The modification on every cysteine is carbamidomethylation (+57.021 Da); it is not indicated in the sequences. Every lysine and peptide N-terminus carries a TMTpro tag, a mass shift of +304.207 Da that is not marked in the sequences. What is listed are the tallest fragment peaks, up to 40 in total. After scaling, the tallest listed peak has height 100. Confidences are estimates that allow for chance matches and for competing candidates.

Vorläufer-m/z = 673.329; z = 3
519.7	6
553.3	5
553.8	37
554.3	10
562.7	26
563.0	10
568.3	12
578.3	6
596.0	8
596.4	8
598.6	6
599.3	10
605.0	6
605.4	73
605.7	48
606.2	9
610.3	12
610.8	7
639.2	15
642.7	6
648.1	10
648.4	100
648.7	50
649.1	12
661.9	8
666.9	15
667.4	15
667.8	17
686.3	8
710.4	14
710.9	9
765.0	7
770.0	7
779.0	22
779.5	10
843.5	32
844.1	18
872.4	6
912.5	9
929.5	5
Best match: SADREQDLLSHEQEG
Match confidence: confident, 99%
Other contenders: none
Modifications: only the fixed ones
Molecular formula: C76[13C]7H133N23[15N]2O33
Bond coverage: 7 of 14
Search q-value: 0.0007
Peaks accounted for: 553.8 is b7^2+, 599.3 is y5, 605.4 is b13^3+, 610.3 is b8^2+, 648.4 is b14^3+, 666.9 is b9^2+, 686.3 is y6, 710.4 is b10^2+, 843.5 is b12^2+, 912.5 is y8

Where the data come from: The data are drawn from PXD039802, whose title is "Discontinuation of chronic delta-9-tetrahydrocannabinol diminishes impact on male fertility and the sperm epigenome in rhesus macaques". Organism: Macaca mulatta. The protein sample was treated with trypsin for digestion. The instrument was Orbitrap Fusion. Fragment m/z values are accurate only to about 0.5.